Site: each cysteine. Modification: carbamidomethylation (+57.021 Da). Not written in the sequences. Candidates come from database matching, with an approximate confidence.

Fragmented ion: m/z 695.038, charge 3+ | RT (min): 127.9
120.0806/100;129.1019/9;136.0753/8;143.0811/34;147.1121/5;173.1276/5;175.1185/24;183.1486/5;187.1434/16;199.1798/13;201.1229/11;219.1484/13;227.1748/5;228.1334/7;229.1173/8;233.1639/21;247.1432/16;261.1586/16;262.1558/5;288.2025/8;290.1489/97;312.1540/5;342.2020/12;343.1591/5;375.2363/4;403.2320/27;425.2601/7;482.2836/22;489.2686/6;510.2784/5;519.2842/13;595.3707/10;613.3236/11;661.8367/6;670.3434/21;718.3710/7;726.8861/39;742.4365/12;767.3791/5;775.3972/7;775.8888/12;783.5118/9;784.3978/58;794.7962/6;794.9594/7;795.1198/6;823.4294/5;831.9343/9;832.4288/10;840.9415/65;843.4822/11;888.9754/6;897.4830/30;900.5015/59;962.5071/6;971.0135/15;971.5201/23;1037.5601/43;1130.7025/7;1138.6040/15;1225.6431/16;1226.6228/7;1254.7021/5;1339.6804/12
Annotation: 175.1185: y1, 288.2025: y2, 425.2601: y3, 482.2836: y4, 595.3707: y5, 742.4365: y6, 843.4822: y7, 900.5015: y8, 1037.5601: y9, 519.2842: y9(2+), 1138.6040: y10, 1225.6431: y11, 613.3236: y11(2+), 1339.6804: y12, 670.3434: y12(2+), 726.8861: y13(2+), 784.3978: y14(2+), 840.9415: y15(2+), 897.4830: y16(2+), 971.0135: y17(2+), 143.0811: b1, 290.1489: b2, 403.2320: b3, 510.2784: y9-H2O(2+), 661.8367: y12-NH3(2+), 718.3710: y13-NH3(2+), 775.3972: y14-H2O(2+), 775.8888: y14-NH3(2+), 831.9343: y15-H2O(2+), 832.4288: y15-NH3(2+), 888.9754: y16-NH3(2+), 962.5071: y17-NH3(2+), 262.1558: a2, 375.2363: a3, 199.1798: int. LI-CO, 201.1229: int. ID-CO, 227.1748: int. LI, 228.1334: int. LN, 229.1173: int. ID, 233.1639: int. FL-CO, 261.1586: int. FL, 342.2020: int. LID, 343.1591: int. DLN, 489.2686: int. FLID, 120.0806: Imm-F, 971.5201: y17(2+) M+1
Best candidate: [Carbamyl]-VFLIDLNSTHGTFLGHIR
How sure: 99%
PTMs: carbamylation on the N-terminus
Calculated mass: 2082.1011 Da
Intensity explained: 87%
Protein match: Nuclear inhibitor of protein phosphatase 1 (PPP1R8, Q12972)
Location: 83-100
Taxon: Homo sapiens
Neutral mass: 2082.092 Da
Order not shown by the fragments: none

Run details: The specimen is from Homo sapiens. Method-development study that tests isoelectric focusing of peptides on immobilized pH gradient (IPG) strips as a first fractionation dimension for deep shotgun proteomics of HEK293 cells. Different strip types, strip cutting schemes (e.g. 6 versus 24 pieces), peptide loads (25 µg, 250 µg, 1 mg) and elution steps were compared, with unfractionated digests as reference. Conditions of this sample: run type: fraction series; strain: HEK293; material: cells; dose: 1 mg peptide; fraction: 04. The proteins underwent trypsin digestion. Fragmentation was carried out by HCD.